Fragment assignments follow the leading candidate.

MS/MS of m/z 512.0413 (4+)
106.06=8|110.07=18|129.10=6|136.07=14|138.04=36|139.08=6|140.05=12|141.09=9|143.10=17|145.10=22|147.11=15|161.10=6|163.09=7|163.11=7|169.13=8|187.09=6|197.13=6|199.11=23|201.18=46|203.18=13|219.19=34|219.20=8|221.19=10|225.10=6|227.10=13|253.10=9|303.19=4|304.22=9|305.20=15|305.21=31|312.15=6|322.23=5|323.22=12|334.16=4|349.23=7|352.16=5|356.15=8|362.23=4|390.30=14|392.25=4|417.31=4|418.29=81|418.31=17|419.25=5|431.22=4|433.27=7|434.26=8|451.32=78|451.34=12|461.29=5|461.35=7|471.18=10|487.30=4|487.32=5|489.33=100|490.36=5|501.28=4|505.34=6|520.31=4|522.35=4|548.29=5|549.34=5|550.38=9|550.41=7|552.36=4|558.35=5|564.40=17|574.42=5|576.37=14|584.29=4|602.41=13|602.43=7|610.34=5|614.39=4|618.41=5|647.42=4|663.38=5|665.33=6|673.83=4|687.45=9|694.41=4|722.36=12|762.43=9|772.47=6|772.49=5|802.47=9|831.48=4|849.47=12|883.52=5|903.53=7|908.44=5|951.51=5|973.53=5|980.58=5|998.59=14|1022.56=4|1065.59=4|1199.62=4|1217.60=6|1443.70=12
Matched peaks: immonium H 110.07; internal VN(deam)H 352.16; a1 390.30; b1 418.29; y1 451.32; b2-H2O 487.32; y7^2 549.34; y2 550.38; b3-H2O 558.35; b3 576.37; y3 687.45; b5 762.43; y4 802.47; b6 849.47; y6 998.59
What it could be:
1) (itraq8)-LSAADSVVPVN(deam)HVK(itraq8) (98%)
Matched intensity: 25%; Bond coverage: 10 of 13; Observed mass: 2044.136 Da; Order not shown by the fragments: S2-A3, A4-D5, P9-V10

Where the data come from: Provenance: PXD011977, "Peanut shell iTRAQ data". The sample material stems from Arachis hypogaea. Sample conditions: run type: fraction series; material: shell; extract: high-pH reversed-phase peptide fraction; itraq channels: mixed treatment conditions. Peptides were generated by digestion with trypsin. MS used: TripleTOF 5600.